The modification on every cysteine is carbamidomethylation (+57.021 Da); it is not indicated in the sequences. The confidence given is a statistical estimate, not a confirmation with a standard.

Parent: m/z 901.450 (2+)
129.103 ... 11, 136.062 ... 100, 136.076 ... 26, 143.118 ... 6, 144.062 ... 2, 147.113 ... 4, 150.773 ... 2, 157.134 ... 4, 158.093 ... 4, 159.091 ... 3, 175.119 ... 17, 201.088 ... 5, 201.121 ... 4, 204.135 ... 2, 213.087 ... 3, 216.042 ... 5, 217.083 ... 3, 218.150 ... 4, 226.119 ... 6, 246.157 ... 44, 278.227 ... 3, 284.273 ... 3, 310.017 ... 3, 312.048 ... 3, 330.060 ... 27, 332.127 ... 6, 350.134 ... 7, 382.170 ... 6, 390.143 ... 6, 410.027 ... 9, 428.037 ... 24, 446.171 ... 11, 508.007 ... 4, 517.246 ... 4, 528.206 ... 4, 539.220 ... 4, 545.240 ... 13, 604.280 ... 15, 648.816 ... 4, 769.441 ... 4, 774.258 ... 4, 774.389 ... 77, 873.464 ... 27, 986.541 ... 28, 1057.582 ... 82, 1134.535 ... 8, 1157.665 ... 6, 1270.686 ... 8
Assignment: EAPSM[Oxidation]NVALVGLGWDAR
Reliability: firm
PTMs: oxidation on M5
Molecular formula: C78H124N22O25S
Explained intensity: 52%
Backbone bonds with an ion: 9 of 16
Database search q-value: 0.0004
Peaks accounted for: 1057.58: y10, 774.39: y7, 246.16: y2, 986.54: y9, 873.46: y8, 175.12: y1, 604.28: y5, 545.24: internal-PSM[Oxidation]NV, 446.17: internal-PSM[Oxidation]N, 1270.69: y12, 332.13: internal-PSM[Oxidation], 201.09: b2, 158.09: y1-NH3, 159.09: immonium W

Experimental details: The digest was prepared with trypsin.